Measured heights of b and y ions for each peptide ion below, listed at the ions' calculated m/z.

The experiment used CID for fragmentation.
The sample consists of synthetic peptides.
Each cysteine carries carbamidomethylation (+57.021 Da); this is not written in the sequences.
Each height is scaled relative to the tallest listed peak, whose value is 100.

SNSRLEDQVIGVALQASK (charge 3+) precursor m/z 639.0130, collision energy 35
202.082  1 <b2+> / 217.124  1 <y4++> / 223.111  1 <b4++> / 234.145  4 <y2+> / 289.114  1 <b3+> / 305.182  7 <y3+>
309.184  1 <y6++> / 344.175  1 <b6++> / 358.719  2 <y7++> / 387.229  2 <y8++> / 401.688  2 <b7++> / 433.241  15 <y4+>
443.771  22 <y9++> / 445.215  2 <b4+> / 465.717  8 <b8++> / 493.306  4 <y10++> / 515.252  50 <b9++> / 546.325  30 <y5+>
557.335  1 <y11++> / 558.299  25 <b5+> / 571.794  90 <b10++> / 600.304  33 <b11++> / 617.362  35 <y6+> / 649.839  17 <b12++>
679.370  2 <y13++> / 685.357  32 <b13++> / 687.342  5 <b6+> / 716.430  20 <y7+> / 735.912  3 <y14++> / 741.899  28 <b14++>
773.452  100 <y8+> / 802.369  4 <b7+> / 805.928  20 <b15++> / 841.447  35 <b16++> / 857.478  6 <y16++> / 884.963  38 <b17++>
886.536  41 <y9+> / 914.500  1 <y17++> / 930.428  7 <b8+> / 985.604  3 <y10+> / 1029.496  29 <b9+> / 1113.663  1 <y11+>
1142.580  2 <b10+> / 1199.601  2 <b11+> / 1228.690  1 <y12+> / 1298.670  1 <b12+> / 1357.732  1 <y13+> / 1482.791  1 <b14+>

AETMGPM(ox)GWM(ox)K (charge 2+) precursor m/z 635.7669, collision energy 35
201.087  5 <b2+> / 294.148  6 <y2+> / 302.135  22 <b3+> / 391.172  3 <y6++> / 419.683  8 <y7++> / 433.175  7 <b4+>
480.228  3 <y3+> / 485.203  13 <y8++> / 490.197  12 <b5+> / 535.727  100 <y9++> / 537.249  17 <y4+> / 587.249  1 <b6+>
600.248  6 <y10++> / 684.284  1 <y5+> / 734.285  8 <b7+> / 781.337  40 <y6+> / 791.306  3 <b8+> / 838.359  83 <y7+>
969.399  21 <y8+> / 977.386  5 <b9+> / 1070.447  16 <y9+> / 1124.421  9 <b10+> / 1199.489  1 <y10+>

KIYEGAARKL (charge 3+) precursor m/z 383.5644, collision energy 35
130.602  1 <y2++> / 132.102  2 <y1+> / 203.128  1 <b3++> / 208.653  1 <y3++> / 242.186  2 <b2+> / 244.171  3 <y4++>
260.197  1 <y2+> / 267.650  1 <b4++> / 279.690  5 <y5++> / 296.160  1 <b5++> / 308.200  40 <y6++> / 331.679  1 <b6++>
367.198  1 <b7++> / 372.722  23 <y7++> / 405.250  1 <b3+> / 416.298  2 <y3+> / 445.248  4 <b8++> / 454.253  68 <y8++>
487.335  13 <y4+> / 510.795  100 <y9++> / 534.292  7 <b4+> / 558.372  3 <y5+> / 591.314  3 <b5+> / 615.394  9 <y6+>
662.351  1 <b6+> / 744.436  5 <y7+> / 889.489  1 <b8+> / 907.500  1 <y8+>

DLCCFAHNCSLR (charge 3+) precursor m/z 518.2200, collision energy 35
175.119  1 <y1+> / 188.121  1 <y3++> / 229.118  13 <b2+> / 268.136  1 <y4++> / 288.203  1 <y2+> / 325.158  1 <y5++>
375.235  2 <y3+> / 389.149  10 <b3+> / 393.687  8 <y6++> / 429.206  8 <y7++> / 452.676  1 <b7++> / 502.740  12 <y8++>
509.697  4 <b8++> / 535.266  1 <y4+> / 549.180  1 <b4+> / 582.755  51 <y9++> / 589.712  2 <b9++> / 633.228  1 <b10++>
649.309  2 <y5+> / 662.771  100 <y10++> / 689.771  1 <b11++> / 696.248  1 <b5+> / 719.313  1 <y11++> / 767.285  1 <b6+>
786.368  1 <y6+> / 857.405  1 <y7+> / 904.344  1 <b7+> / 1004.473  1 <y8+> / 1018.387  1 <b8+>